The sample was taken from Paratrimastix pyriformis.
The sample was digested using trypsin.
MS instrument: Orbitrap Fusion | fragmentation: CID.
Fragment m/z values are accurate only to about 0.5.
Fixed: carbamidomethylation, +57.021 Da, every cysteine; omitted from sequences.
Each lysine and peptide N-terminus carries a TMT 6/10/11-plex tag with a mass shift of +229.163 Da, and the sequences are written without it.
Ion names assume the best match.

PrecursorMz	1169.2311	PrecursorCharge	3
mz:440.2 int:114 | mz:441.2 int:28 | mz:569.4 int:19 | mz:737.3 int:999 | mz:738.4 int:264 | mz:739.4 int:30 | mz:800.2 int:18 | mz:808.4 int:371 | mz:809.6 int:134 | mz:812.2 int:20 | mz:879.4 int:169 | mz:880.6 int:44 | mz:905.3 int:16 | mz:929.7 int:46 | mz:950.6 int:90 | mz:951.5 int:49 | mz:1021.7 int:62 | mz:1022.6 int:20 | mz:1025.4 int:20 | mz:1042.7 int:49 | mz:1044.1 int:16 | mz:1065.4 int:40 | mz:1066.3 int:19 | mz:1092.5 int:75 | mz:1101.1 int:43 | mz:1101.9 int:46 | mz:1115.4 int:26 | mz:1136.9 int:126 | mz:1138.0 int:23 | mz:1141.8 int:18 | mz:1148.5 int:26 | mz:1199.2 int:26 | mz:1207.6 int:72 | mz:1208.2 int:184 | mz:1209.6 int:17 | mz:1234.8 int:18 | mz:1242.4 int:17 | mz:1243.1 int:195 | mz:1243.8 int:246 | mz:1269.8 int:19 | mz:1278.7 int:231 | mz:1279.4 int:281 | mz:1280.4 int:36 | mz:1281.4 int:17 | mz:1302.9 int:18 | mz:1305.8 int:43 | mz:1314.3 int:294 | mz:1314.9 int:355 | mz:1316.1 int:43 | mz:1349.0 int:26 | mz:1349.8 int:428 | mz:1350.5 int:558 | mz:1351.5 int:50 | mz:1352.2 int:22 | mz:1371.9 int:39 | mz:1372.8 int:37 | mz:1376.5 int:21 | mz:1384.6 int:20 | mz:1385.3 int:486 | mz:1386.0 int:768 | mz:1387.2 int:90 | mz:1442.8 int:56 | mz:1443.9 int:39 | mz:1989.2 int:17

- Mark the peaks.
  440.2 y4
569.4 y5
737.3 y7
808.4 y8
879.4 y9
950.6 y10
1305.8 y15
1042.7 b8
1371.9 b11
1442.8 b12
1065.4 b19++
1101.1 b20++
1136.9 b21++
1207.6 b23++
1243.1 b24++
1278.7 b25++
1314.3 b26++
1349.8 b27++
1385.3 b28++
441.2 y4 M+1
738.4 y7 M+1
809.6 y8 M+1
880.6 y9 M+1
951.5 y10 M+1
1372.8 b11 M+1
1443.9 b12 M+1

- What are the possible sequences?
  LAGEEAEIEAEAGDEDEAAAAAAAAAAAPAEPAPR
Confidence: firm

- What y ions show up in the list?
  y4, y5, y7, y8, y9, y10 and y15.

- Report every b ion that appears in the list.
  b8, b11, b12, b19, b20, b21, b23, b24, b25, b26, b27 and b28.